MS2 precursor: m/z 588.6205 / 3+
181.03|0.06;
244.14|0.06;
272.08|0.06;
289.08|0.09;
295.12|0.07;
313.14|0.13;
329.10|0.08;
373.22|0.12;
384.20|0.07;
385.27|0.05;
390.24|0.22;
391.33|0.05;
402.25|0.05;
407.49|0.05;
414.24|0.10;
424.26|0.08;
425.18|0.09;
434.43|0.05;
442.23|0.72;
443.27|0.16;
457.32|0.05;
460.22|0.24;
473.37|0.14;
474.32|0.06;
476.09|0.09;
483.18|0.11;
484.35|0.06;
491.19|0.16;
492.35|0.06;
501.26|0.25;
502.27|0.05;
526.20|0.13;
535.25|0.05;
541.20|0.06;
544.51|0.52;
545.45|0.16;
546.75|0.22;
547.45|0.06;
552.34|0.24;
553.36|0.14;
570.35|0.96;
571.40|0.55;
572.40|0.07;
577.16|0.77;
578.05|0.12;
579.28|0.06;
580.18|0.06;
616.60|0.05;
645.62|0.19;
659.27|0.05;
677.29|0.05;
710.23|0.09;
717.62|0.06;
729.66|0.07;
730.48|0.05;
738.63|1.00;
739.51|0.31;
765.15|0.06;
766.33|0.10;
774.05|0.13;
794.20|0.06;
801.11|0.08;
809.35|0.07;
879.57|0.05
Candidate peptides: {"C[+57.0215]QGESDHAINHLAIAK": "firm, 99%"}
Modified residues: carbamidomethylation on C1
Precursor mass error: -1.4 ppm
Matched intensity: 27%
Backbone bonds with an ion: 10 of 15
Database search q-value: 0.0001
Precursor neutral mass: 1762.840 Da
Residues the ladder does not order: C1-Q2, S5-D6, N10-L12, A13-I14
Marked peaks: {"b2-17": 272.08, "b2": 289.08, "y3-18": 313.14, "b3-17": 329.10, "y4": 402.25, "y9^2": 476.09, "y10^2": 544.51, "y12^2": 645.62, "b6-18": 659.27, "b6": 677.29, "y13^2": 710.23, "y14^2": 738.63, "y7": 766.33, "b14^2": 774.05, "b15^2": 809.35, "y8": 879.57}

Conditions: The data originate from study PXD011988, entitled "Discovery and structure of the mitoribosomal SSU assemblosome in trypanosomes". Sample source (organism): Trypanosoma brucei brucei TREU927. Recorded for this sample: strain: TREU927; material: affinity-purified mitoribosomal small subunit assembly intermediate. Digest: trypsin. Instrument for these spectra: LTQ Orbitrap Elite. MS2 resolution: low (0.5 m/z tolerance).